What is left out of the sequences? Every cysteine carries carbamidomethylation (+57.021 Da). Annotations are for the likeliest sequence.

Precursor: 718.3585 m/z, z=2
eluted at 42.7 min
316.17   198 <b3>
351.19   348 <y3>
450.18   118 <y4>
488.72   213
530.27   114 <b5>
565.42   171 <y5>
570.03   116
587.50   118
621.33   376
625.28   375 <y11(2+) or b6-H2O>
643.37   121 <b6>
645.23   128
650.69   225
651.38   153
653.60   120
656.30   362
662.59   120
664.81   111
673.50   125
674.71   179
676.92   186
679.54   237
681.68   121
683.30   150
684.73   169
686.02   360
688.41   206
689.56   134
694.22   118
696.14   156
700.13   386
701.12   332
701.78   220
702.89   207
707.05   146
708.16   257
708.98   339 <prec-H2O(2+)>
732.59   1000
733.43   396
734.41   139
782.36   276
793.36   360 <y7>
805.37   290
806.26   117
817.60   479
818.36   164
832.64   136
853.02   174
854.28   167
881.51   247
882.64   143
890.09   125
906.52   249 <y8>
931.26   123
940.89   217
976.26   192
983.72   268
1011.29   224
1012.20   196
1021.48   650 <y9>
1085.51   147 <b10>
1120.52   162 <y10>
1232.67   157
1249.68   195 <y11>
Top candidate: SVEVDLNNDVFGK
Chance of being right: 99%
Modified residues: none
Molecular formula: C62H98N16O23
Share of listed intensity explained: 24%
Bond coverage: 8 of 12
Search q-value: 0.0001
Protein: RNA helicase (Tb04.2H8.840, Q583X9)
Location: 812-824
Protein's organism: Trypanosoma brucei
Precursor neutral mass: 1434.702 Da
Stretches of unproven order: S1-V2, F11-K13

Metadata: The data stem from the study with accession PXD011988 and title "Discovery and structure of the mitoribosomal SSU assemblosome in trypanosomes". The sample was obtained from Trypanosoma brucei brucei TREU927. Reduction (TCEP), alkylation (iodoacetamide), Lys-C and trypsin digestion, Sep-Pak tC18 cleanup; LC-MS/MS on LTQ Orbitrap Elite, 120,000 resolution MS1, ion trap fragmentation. Experimental condition: strain: TREU927; material: affinity-purified mitoribosomal small subunit assembly intermediate. Digestion enzyme: trypsin. Acquisition instrument: LTQ Orbitrap Elite. Fragment tolerance: 0.5 m/z.